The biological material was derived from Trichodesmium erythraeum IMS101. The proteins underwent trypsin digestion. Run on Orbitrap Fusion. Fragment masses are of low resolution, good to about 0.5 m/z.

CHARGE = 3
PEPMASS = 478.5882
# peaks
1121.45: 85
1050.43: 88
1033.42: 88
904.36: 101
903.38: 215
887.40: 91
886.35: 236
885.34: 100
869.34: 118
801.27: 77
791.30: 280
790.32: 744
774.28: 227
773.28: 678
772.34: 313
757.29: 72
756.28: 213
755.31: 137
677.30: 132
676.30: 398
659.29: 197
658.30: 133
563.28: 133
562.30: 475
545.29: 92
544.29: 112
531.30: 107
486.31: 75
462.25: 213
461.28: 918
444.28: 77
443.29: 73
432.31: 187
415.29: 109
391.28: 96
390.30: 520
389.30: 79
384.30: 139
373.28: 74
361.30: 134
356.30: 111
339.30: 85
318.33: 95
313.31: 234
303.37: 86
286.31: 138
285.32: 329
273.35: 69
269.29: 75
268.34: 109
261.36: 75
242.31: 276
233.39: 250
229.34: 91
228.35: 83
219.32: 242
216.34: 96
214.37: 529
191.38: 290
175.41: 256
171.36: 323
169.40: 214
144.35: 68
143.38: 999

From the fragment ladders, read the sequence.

For the precursor at m/z 478.5882 in charge state 3+, the neutral mass is 1432.743 Da.

Series: y; read from: C-terminus; start: water plus a proton (19.018):
y1 175.41: +156.39 = R
y2 303.37: +127.96 = K/Q
y3 390.30: +86.93 = S
y4 461.28: +70.98 = A
y5 562.30: +101.02 = T
y6 676.30: +114.00 = N
y7 790.32: +114.02 = N
y8 903.38: +113.06 = L/I
y9 1050.43: +147.05 = F
y10 1121.45: +71.02 = A
The last y ion falls 312.30 short of MH+, which corresponds to a mass that would fit R + R

b ladder as read from the N-terminus, with a proton (1.007) as the base:
b2 143.38: +142.37 = a mass that would fit A + A
b3 214.37: +70.99 = A
b4 313.31: +98.94 = V
b5 384.30: +70.99 = A
b6 531.30: +147.00 = F

Result: <142.37>AVAFLNNTAS(K/Q)R, incomplete where a mass is shown. Mass does not tell L from I, so L stands for either.

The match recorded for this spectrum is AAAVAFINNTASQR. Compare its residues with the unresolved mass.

The gap of 142.37 is AA, calculated 142.074.
Its calculated mass is 1432.742 Da, and the precursor gives 1432.743.

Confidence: 99%
Peak identities: b2 = 143.38, y1 = 175.41, b3 = 214.37, y2-H2O = 285.32, y2 = 303.37, b4 = 313.31, a5 = 356.30, y3-NH3 = 373.28, b5 = 384.30, y3 = 390.30, y3+i = 391.28, y4-NH3 = 444.28, y4 = 461.28, y4+i = 462.25, b6 = 531.30, y5-H2O = 544.29, y5 = 562.30, y5+i = 563.28, y6-H2O = 658.30, y6-NH3 = 659.29, y6 = 676.30, y6+i = 677.30, y7 = 790.32, y7+i = 791.30, y8 = 903.38, y8+i = 904.36, y9 = 1050.43, y10 = 1121.45